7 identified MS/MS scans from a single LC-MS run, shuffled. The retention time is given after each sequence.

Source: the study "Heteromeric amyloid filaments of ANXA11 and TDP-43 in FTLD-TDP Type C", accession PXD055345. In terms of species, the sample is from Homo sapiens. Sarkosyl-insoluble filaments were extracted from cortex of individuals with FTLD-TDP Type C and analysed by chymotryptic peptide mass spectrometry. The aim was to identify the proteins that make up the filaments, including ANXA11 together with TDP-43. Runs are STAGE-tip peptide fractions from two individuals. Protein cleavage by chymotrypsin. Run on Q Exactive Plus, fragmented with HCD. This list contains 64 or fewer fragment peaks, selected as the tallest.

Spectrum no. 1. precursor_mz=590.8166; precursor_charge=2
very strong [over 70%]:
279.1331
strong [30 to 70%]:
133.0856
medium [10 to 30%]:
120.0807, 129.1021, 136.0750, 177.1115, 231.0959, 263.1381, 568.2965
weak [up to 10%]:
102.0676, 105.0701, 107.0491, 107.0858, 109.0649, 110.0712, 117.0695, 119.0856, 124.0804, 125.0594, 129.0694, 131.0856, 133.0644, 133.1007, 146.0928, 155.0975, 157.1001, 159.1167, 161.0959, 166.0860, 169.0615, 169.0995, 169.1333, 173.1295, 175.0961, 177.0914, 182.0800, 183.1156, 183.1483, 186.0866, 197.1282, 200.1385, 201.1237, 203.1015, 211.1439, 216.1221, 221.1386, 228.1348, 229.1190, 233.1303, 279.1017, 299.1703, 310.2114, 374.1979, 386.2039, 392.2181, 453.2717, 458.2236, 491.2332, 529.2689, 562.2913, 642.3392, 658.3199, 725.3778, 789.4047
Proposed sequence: TEINIAFLPY (confidence 99%)
Fragment annotation: y1 182.0800, y2 279.1331, y3 392.2181, b2 231.0959, b4 458.2236, b6 642.3392, b7 789.4047, a2 203.1015, internal-NIA 299.1703, immonium F 120.0807, immonium Y 136.0750
tR = 98.0 min

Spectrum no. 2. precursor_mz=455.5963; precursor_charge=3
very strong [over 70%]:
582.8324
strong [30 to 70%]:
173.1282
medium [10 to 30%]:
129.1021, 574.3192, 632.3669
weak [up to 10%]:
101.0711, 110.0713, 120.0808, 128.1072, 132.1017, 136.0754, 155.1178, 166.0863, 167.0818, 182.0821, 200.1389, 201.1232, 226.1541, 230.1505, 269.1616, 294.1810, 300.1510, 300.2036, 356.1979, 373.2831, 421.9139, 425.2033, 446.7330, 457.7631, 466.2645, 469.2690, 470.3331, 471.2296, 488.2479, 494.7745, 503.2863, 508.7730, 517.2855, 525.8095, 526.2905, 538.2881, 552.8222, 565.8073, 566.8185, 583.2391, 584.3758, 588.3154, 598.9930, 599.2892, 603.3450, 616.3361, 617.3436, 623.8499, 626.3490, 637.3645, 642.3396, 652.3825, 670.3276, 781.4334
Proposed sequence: TVNLREGGRLHL (confidence 99%)
Fragment annotation: y1 132.1017, y2 269.1616, y6 652.3825, y7 781.4334, y8++ 469.2690, y9++ 525.8095, y10++ 582.8324, y11++ 632.3669, y11+++ 421.9139, b2 201.1232, b11++ 617.3436, y10-NH3++ 574.3192, y11-NH3++ 623.8499, a2 173.1282, immonium H 110.0713
tR = 55.4 min

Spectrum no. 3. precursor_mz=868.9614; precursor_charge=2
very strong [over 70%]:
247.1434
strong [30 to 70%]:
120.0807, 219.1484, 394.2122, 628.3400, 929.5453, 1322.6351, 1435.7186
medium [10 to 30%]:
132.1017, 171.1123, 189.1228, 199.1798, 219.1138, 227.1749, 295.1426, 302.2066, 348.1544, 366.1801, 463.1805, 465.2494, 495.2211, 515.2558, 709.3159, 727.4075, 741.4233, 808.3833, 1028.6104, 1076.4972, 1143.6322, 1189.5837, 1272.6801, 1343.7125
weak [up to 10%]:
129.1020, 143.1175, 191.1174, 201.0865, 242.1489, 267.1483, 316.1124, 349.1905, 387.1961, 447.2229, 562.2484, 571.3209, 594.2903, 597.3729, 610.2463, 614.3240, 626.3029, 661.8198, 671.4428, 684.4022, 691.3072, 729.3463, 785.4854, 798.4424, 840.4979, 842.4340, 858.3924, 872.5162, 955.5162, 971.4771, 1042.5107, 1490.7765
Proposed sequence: VFFAEDVGSNKGAIIGL (confidence 99%)
Fragment annotation: y1 132.1017, y2 189.1228, y3 302.2066, y7 671.4428, y8 785.4854, y9 872.5162, y10 929.5453, y11 1028.6104, y12 1143.6322, y13 1272.6801, y14 1343.7125, y15 1490.7765, b2 247.1434, b3 394.2122, b4 465.2494, b5 594.2903, b6 709.3159, b7 808.3833, b12++ 626.3029, b13 1322.6351, b13++ 661.8198, b14 1435.7186, y2-H2O 171.1123, b6-H2O 691.3072, a2 219.1484, internal-FA-CO 191.1174, internal-II-CO 199.1798, internal-AE 201.0865, internal-FA 219.1138, internal-II 227.1749, internal-GAI 242.1489, internal-FF-CO 267.1483, internal-FF 295.1426, internal-AED 316.1124, internal-FAE 348.1544, internal-FFA 366.1801, internal-GSNK 387.1961, internal-FAED 463.1805, internal-FFAE 495.2211, immonium F 120.0807
tR = 97.0 min

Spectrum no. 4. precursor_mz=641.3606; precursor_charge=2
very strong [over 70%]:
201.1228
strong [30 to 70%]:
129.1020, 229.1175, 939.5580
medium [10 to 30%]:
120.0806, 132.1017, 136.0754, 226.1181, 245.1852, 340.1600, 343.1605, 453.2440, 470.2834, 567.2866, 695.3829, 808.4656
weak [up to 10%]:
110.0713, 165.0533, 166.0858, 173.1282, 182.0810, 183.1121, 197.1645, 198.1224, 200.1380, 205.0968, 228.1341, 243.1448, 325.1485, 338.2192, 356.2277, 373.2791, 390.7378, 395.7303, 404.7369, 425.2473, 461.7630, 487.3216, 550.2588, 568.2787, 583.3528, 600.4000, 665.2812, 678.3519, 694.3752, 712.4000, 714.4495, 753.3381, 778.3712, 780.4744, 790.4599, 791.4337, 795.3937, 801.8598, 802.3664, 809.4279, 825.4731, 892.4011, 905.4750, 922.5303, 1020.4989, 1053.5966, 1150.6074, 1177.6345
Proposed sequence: DLNPQNINKLL (confidence 99%)
Fragment annotation: y1 132.1017, y2 245.1852, y3 373.2791, y4 487.3216, y5 600.4000, y6 714.4495, y8 939.5580, y8++ 470.2834, y9 1053.5966, b2 229.1175, b3 343.1605, b7 795.3937, b10 1150.6074, y7-NH3 825.4731, y8-NH3 922.5303, y8-NH3++ 461.7630, b3-H2O 325.1485, b5-H2O 550.2588, b6-NH3 665.2812, b7-NH3 778.3712, b8-NH3 892.4011, b9-NH3 1020.4989, a2 201.1228, internal-PQ-CO 198.1224, internal-LN-CO 200.1380, internal-PQ 226.1181, internal-LN 228.1341, internal-NK 243.1448, internal-NPQ 340.1600, internal-INK 356.2277, internal-LNPQ 453.2440, internal-PQNIN 567.2866, internal-PQNINK 695.3829
tR = 92.4 min

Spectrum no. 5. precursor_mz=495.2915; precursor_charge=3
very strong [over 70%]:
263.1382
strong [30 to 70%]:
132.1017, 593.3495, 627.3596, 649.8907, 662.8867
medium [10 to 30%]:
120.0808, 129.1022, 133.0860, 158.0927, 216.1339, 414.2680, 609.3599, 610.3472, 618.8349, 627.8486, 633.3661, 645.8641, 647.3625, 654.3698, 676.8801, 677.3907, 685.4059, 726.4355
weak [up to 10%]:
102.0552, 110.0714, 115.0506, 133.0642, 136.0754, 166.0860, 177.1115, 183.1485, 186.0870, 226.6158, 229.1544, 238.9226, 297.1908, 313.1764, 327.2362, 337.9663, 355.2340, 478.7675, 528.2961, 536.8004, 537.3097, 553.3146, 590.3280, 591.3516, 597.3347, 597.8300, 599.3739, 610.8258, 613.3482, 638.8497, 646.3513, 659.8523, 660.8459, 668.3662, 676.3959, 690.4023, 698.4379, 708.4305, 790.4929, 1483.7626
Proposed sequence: NALIRITREEGVL (confidence 99%)
Fragment annotation: y1 132.1017, y9++ 536.8004, y10++ 593.3495, y11++ 649.8907, y12++ 685.4059, b2 186.0870, b11++ 627.3596, b12++ 676.8801, y9-NH3++ 528.2961, y12-H2O++ 676.3959, b10-NH3++ 590.3280, b11-NH3++ 618.8349, b12-NH3++ 668.3662, a2 158.0927, immonium E 102.0552
tR = 99.0 min

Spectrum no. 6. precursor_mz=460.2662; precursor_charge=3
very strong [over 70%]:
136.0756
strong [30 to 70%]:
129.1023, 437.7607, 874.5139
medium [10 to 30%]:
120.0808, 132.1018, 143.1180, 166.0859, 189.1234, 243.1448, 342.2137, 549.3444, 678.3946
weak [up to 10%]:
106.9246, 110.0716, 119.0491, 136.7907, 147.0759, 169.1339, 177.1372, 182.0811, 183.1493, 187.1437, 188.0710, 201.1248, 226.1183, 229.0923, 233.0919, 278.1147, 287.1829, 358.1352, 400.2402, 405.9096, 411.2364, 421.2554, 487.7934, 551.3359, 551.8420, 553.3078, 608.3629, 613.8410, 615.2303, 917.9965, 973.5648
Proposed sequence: YNKVPVEKRVF (confidence 99%)
Fragment annotation: y1 166.0859, y3 421.2554, y4 549.3444, y5 678.3946, y7 874.5139, y7++ 437.7607, y9++ 551.3359, y10++ 608.3629, y10+++ 405.9096, b2 278.1147, internal-NK 243.1448, internal-NKV 342.2137, immonium F 120.0808, immonium Y 136.0756, y9++ isotope 551.8420
tR = 42.8 min

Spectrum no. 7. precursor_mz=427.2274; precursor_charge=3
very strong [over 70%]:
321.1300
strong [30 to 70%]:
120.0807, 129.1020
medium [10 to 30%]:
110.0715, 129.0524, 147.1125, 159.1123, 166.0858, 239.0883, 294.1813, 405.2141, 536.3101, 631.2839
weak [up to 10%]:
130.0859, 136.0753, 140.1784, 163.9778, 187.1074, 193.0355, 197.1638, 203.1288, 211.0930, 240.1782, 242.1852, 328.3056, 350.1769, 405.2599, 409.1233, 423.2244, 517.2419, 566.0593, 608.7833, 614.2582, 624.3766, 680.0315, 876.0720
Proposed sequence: KIDC(cam)NLLEFK (confidence 99%)
Fragment annotation: y1 147.1125, y2 294.1813, y3 423.2244, y4 536.3101, b2 242.1852, b4 517.2419, b5 631.2839, y1-H2O 129.1020, y1-NH3 130.0859, y3-H2O 405.2141, b5-NH3 614.2582, immonium F 120.0807
tR = 75.6 min